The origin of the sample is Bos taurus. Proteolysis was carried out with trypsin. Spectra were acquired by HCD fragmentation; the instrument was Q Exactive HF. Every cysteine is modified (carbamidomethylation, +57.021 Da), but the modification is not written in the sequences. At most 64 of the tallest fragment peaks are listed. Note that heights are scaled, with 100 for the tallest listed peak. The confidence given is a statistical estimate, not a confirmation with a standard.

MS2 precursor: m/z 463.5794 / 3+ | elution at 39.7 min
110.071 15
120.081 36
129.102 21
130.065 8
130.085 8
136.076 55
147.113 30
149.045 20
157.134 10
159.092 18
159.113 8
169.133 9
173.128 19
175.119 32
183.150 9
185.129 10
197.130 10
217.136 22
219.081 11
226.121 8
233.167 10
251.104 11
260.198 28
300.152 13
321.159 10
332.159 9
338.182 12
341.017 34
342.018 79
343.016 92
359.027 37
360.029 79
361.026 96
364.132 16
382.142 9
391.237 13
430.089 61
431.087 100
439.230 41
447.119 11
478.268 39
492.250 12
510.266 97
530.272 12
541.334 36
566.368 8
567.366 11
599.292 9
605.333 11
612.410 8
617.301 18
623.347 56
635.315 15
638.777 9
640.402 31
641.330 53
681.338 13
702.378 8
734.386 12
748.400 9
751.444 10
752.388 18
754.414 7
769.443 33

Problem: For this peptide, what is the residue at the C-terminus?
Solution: K, that is, lysine.

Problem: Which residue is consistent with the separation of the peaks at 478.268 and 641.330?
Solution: Measured gap 163.062 versus residue mass 163.063: a match to tyrosine (Y).

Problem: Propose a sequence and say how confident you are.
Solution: KNFGTSLYSMIK
Reliability: very high

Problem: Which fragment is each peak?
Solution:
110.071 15 ?
120.081 36 imm. F
129.102 21 y1-H2O
130.065 8 ?
130.085 8 y1-NH3
136.076 55 imm. Y
147.113 30 y1
149.045 20 ?
157.134 10 ?
159.092 18 ?
159.113 8 ?
169.133 9 ?
173.128 19 ?
175.119 32 ?
183.150 9 ?
185.129 10 ?
197.130 10 ?
217.136 22 ?
219.081 11 ?
226.121 8 b2-NH3
233.167 10 ?
251.104 11 ?
260.198 28 y2
300.152 13 ?
321.159 10 ?
332.159 9 ?
338.182 12 ?
341.017 34 ?
342.018 79 ?
343.016 92 ?
359.027 37 ?
360.029 79 ?
361.026 96 ?
364.132 16 internal YSM-H2O
382.142 9 internal YSM
391.237 13 y3
430.089 61 ?
431.087 100 ?
439.230 41 ?
447.119 11 ?
478.268 39 y4
492.250 12 ?
510.266 97 ?
530.272 12 b5-H2O
541.334 36 ?
566.368 8 ?
567.366 11 ?
599.292 9 ?
605.333 11 ?
612.410 8 ?
617.301 18 b6-H2O
623.347 56 ?
635.315 15 b6
638.777 9 ?
640.402 31 ?
641.330 53 y5
681.338 13 ?
702.378 8 ?
734.386 12 ?
748.400 9 b7
751.444 10 ?
752.388 18 ?
754.414 7 y6
769.443 33 ?